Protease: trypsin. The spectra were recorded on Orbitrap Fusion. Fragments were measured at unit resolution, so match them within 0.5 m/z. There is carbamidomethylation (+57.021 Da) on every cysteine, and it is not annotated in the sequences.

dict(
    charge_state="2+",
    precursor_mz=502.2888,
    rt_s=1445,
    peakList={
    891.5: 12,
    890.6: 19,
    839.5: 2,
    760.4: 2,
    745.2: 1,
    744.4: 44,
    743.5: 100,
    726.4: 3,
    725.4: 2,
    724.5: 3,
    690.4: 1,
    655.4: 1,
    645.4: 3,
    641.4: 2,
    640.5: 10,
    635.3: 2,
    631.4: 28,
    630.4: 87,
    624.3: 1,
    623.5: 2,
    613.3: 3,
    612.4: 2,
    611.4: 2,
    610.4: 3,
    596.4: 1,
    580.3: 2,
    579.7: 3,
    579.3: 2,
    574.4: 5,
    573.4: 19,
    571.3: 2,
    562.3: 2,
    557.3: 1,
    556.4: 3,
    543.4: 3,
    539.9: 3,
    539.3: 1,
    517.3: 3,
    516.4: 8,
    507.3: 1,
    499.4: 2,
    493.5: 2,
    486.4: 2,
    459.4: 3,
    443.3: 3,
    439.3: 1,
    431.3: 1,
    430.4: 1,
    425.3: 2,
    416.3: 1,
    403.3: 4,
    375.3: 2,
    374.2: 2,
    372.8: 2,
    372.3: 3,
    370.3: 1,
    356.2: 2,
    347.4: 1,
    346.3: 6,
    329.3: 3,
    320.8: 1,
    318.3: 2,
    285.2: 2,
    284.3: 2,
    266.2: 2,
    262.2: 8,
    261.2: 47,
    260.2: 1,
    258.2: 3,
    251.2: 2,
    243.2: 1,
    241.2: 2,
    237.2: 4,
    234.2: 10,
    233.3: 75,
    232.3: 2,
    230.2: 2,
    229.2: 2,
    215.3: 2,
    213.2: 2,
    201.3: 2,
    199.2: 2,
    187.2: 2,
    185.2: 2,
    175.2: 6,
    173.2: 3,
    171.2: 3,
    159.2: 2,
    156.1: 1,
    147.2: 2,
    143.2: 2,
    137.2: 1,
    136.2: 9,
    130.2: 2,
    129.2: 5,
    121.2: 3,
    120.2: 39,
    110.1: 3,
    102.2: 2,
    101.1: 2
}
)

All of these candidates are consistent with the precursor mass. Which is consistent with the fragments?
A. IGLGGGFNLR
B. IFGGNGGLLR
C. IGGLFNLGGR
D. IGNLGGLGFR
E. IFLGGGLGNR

E

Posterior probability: 99%
Identified fragments:
120.2: immonium F
175.2: y1
233.3: a2
261.2: b2
329.3: y3-NH3
372.3: y8++
374.2: b3
403.3: a4
459.4: y4
516.4: y5
517.3: y5 M+1
556.4: y6-NH3
573.4: y6
574.4: y6 M+1
613.3: y7-NH3
630.4: y7
631.4: y7 M+1
640.5: b7-H2O
641.4: b7-H2O M+1
726.4: y8-NH3
743.5: y8
744.4: y8 M+1
890.6: y9
891.5: y9 M+1